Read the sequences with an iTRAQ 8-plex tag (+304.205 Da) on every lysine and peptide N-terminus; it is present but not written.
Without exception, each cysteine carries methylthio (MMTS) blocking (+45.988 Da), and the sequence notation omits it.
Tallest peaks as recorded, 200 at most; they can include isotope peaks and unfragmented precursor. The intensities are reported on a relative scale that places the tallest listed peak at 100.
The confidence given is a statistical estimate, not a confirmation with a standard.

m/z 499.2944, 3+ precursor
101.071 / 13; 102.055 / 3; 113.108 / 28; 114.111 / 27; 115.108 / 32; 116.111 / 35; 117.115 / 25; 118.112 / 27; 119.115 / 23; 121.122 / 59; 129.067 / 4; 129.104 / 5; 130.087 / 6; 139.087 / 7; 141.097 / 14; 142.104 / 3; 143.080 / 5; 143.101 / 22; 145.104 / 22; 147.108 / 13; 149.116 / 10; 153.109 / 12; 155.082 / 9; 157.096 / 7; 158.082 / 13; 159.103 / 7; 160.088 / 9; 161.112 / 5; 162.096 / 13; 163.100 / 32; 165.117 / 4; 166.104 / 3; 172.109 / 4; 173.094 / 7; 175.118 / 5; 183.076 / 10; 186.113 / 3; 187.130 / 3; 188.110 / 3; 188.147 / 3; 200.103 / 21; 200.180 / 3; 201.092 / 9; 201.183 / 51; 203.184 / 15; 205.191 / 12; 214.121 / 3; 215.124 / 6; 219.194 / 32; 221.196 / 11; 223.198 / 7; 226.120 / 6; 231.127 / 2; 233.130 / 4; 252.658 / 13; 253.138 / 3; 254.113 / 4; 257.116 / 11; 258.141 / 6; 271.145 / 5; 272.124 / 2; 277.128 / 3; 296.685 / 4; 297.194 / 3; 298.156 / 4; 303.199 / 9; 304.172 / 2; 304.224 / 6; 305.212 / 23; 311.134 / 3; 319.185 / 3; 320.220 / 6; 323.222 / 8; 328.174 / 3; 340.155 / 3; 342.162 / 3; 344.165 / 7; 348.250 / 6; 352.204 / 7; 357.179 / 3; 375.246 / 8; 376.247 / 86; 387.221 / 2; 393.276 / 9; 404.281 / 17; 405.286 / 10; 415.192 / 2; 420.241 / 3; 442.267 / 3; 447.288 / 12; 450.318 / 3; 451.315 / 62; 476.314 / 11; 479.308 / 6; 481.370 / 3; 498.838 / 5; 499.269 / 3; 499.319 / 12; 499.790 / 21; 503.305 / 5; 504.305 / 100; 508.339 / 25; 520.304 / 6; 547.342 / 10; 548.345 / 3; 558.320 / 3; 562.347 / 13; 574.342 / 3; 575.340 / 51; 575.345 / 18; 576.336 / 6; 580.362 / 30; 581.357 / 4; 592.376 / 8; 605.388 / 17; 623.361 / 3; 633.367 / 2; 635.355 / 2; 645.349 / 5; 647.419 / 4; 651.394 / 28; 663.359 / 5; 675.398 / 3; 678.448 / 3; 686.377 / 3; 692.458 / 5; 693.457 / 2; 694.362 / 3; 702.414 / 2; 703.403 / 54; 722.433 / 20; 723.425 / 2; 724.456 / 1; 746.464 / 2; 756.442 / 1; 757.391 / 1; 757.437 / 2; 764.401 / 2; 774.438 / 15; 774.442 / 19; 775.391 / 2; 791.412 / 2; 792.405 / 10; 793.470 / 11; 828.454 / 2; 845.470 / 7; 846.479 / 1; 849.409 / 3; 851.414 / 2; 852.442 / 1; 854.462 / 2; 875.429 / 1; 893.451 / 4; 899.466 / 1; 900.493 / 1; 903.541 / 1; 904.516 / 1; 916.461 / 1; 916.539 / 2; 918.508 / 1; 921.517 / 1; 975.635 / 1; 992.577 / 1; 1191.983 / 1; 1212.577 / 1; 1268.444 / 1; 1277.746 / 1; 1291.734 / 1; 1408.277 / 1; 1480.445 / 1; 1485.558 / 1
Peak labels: 504.31: b2+ | 376.25: b1+ | 451.32: y1+ | 121.12: reporter | 703.40: b4+ | 116.11: reporter | 115.11: reporter | 580.36: y2+ | 651.39: y3+ | 113.11: reporter | 114.11: reporter | 118.11: reporter | 117.12: reporter | 305.21: tag ion | 119.12: reporter | 722.43: y4+ | 774.44: b5+ | 575.35: b3+ | 562.35: y2-H2O+ | 101.07: immonium Q | 793.47: y5+ | 476.31: a2+ | 547.34: a3+ | 845.47: b6+ | 348.25: a1+ | 254.11: int. AAE-H2O | 548.35: a3+ 13C | 102.06: immonium E | 558.32: b3-NH3+ | 686.38: b4-NH3+ | 272.12: int. AAE | 828.45: b6-NH3+ | 756.44: b5-H2O+ | 921.52: y6+ | 992.58: y7+ | 904.52: y6-NH3+ | 846.48: b6+ 13C
Potential peptides:
#1 AQAQAAAEK, probability 0.99
Modified residues: only the fixed ones
Theoretical neutral mass: 1494.8616 Da
Error: -0.1 ppm
Backbone bonds with an ion: 8 of 8
Protein: Plectin (PLEC, Q15149)
Protein positions: 2266-2274
Taxon: Homo sapiens
Measured neutral mass: 1494.861 Da

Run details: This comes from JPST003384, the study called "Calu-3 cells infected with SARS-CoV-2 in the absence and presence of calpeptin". Origin (species): Homo sapiens. Sample details: strain: Calu-3; material: cells. Digest: trypsin. The instrument in this experiment was TripleTOF 5600.